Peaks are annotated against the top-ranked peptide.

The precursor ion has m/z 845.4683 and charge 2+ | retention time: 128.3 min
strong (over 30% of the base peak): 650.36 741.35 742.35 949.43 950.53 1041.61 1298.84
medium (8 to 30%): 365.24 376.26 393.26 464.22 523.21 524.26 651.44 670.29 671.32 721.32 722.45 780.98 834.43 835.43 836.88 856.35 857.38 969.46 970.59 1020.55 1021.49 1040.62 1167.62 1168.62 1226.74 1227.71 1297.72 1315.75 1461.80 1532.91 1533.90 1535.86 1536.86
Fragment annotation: 376.26 = y(1) | 523.21 = y(2) | 670.29 = y(3) | 741.35 = y(4) | 856.35 = y(5) | 969.46 = y(6) | 1040.62 = y(7) | 1226.74 = y(9) | 1297.72 = y(10) | 393.26 = b(1) | 464.22 = b(2) | 650.36 = b(4) | 721.32 = b(5) | 834.43 = b(6) | 949.43 = b(7) | 1020.55 = b(8) | 1167.62 = b(9) | 365.24 = a(1) | 651.44 = b(4) 13C | 742.35 = y(4) 13C | 835.43 = b(6) 13C
Top candidate: [TMT6plex]-YAGEAIDAFFK[TMT6plex]
Chance of being right: 0.99
Monoisotopic mass: 1688.9180 Da
Matched intensity: 54%
Protein's organism: Paratrimastix pyriformis
Precursor neutral mass: 1688.922 Da
Order taken from the database: G3-E4

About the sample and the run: The sample analysed here came from Paratrimastix pyriformis. The protease here was trypsin. How were the spectra acquired? On Orbitrap Fusion, using CID. MS2 resolution: low (0.5 m/z tolerance).